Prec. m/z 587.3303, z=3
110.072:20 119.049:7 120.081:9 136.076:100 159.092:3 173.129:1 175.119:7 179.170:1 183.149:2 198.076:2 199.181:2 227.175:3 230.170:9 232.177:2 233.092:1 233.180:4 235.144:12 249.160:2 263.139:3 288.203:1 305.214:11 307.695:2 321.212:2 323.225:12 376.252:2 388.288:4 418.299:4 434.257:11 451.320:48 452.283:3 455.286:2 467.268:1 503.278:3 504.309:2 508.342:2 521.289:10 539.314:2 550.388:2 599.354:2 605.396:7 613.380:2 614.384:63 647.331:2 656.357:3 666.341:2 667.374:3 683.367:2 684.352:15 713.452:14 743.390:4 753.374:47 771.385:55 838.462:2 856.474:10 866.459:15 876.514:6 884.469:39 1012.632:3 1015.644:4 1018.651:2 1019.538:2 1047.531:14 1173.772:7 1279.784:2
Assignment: (+304.21)-ESYSIYVYK(+304.21)
Probability correct: 0.99
Elemental formula: C71[13C]14H128N12[15N]4O23; Error: +0.1 ppm; Backbone bonds with an ion: 8 of 8; Measured neutral mass: 1758.969 Da; Stretches of unproven order: none
Assigned peaks: y1 451.32; y2 614.38; y2^2 307.70; y3 713.45; y4 876.51; b1 434.26; b2 521.29; b3 684.35; b4 771.39; b5 884.47; b6 1047.53; b2-H2O 503.28; b3-H2O 666.34; b4-H2O 753.37; b5-H2O 866.46; a3 656.36; a4 743.39; a5 856.47; a6 1019.54; int. YV-CO 235.14; int. YV 263.14; immonium Y 136.08; whole tag 305.21

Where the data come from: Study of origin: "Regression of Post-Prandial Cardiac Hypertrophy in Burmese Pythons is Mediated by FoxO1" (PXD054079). Sample source (organism): Python bivittatus. Recorded for this sample: material: heart ventricle tissue; mixed: pooled feeding timepoints (TMT multiplex). Protein digestion was performed with trypsin. MS used: Q Exactive HF-X. Fragment m/z values are singly charged equivalents where a charge could be assigned, and as recorded otherwise.